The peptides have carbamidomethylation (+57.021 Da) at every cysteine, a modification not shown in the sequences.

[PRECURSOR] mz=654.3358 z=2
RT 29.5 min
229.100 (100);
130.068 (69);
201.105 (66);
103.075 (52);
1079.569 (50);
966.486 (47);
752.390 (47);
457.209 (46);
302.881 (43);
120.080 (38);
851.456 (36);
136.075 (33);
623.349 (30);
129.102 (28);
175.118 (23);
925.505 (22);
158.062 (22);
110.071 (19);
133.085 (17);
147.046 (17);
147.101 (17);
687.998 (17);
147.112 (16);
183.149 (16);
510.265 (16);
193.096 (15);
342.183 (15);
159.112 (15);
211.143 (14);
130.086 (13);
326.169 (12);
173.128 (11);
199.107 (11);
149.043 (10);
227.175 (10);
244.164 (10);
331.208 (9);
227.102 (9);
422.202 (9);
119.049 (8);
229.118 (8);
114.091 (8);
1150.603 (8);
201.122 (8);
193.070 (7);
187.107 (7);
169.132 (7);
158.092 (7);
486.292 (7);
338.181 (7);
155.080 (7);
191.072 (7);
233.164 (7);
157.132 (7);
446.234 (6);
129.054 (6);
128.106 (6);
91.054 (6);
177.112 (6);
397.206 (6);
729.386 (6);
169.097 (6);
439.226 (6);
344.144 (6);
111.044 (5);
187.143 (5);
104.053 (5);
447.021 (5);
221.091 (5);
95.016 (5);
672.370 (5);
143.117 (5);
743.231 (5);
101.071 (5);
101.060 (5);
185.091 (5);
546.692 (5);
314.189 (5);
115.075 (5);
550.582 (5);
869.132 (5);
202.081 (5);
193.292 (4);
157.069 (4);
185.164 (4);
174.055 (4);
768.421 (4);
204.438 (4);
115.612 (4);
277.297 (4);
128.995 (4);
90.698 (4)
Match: [Delta:H(2)C(2)]-MALDVEIATYR [high]
PTMs: an acetaldehyde adduct on the N-terminus
Error: -1.6 ppm
Bonds covered: 10 of 10
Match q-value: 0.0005
From protein: Desmin (Des, P31001)
Protein positions: 395-405
Species: Mus musculus
Measured neutral mass: 1306.657 Da
Order not shown by the fragments: none
Assigned peaks: y1 at 175.118, y2 at 338.181, y3 at 439.226, y4 at 510.265, y5 at 623.349, y6 at 752.390, y7 at 851.456, y8 at 966.486, y9 at 1079.569, y10 at 1150.603, b1 at 158.062, b2 at 229.100, b3 at 342.183, b4 at 457.209, y1-NH3 at 158.092, y3-NH3 at 422.202, a1 at 130.068, a2 at 201.105, a3 at 314.189, int LD-CO at 201.122, int LD at 229.118, int DVE at 344.144, Imm-M at 104.053, Imm-Y at 136.075

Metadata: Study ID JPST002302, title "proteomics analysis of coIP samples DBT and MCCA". The analysed material came from Mus musculus. Experimental condition: treatment: anti-DBT antibody pull-down. The protein sample was treated with trypsin for digestion. Instrument = Q Exactive; fragmentation = HCD.